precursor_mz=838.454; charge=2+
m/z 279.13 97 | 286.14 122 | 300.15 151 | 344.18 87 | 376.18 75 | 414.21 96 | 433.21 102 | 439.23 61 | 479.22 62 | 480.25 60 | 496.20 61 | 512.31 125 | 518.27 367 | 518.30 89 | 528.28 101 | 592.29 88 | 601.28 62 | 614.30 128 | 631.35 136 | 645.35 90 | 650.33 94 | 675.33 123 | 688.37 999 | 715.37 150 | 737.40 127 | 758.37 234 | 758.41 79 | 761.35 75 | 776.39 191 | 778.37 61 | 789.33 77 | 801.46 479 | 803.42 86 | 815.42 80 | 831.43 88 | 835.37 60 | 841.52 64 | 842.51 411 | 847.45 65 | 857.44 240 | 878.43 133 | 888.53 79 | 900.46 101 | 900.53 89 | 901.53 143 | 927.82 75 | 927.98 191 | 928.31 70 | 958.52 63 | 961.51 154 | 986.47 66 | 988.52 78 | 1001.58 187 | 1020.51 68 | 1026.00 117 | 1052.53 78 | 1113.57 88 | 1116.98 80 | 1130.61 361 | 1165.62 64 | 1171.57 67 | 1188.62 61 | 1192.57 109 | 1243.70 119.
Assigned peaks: 286.14: b3, 344.18: int. LET, 414.21: y3-NH3, 433.21: b4, 518.27: y4, 528.28: b5-H2O, 631.35: y5, 675.33: b6, 688.37: y6, 758.37: b7-H2O, 776.39: b7, 801.46: y7, 857.44: b8-H2O, 900.53: y8, 988.52: b9, 1001.58: y9, 1113.57: y10-NH3, 1130.61: y10, 1243.70: y11
Possible peptides:
* DAVFLETVIGLSQQR: 0.99
Modifications: none
Theoretical neutral mass: 1674.8941 Da
Intensity explained: 49%
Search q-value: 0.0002
Residues whose order the peaks leave open: D1-V3, S12-R15

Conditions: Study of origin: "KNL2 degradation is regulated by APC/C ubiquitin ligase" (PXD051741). The sample is from Arabidopsis thaliana. The sample: extract: IgG bead affinity purification, in-gel tryptic digest. The proteins underwent trypsin digestion. Analysis was carried out on maXis.